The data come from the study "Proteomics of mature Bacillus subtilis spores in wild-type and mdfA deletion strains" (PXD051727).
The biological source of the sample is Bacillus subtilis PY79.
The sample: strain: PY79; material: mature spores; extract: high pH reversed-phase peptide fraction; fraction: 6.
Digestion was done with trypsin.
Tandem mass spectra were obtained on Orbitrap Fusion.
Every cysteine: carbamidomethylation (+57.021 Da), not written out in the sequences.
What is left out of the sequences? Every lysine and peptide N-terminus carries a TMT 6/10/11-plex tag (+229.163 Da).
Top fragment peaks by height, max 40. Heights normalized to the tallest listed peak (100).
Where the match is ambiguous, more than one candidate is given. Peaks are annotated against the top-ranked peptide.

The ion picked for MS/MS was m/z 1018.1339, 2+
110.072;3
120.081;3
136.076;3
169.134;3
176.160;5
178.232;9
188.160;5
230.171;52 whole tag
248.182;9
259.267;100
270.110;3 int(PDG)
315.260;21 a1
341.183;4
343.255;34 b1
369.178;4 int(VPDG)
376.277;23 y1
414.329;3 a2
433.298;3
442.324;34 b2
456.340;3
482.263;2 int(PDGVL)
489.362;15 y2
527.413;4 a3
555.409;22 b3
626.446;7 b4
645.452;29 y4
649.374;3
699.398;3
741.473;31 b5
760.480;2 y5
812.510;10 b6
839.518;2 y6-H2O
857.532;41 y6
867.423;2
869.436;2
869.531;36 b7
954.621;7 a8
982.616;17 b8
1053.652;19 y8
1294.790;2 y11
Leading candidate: IVIADAGLPVPDGVLK
Est. probability: 99%
Runners-up: none found
Modified residues: only the fixed ones; Molecular formula: C89[13C]8H165N19[15N]2O25; Theoretical neutral mass: 2034.2495 Da; Share of listed intensity explained: 72%; Source protein: D-ribose pyranase (rbsD, P36946); Location: 24-39; Taxon: Bacillus subtilis; Precursor neutral mass: 2034.253 Da; Stretches of unproven order: P9-V10, G13-V14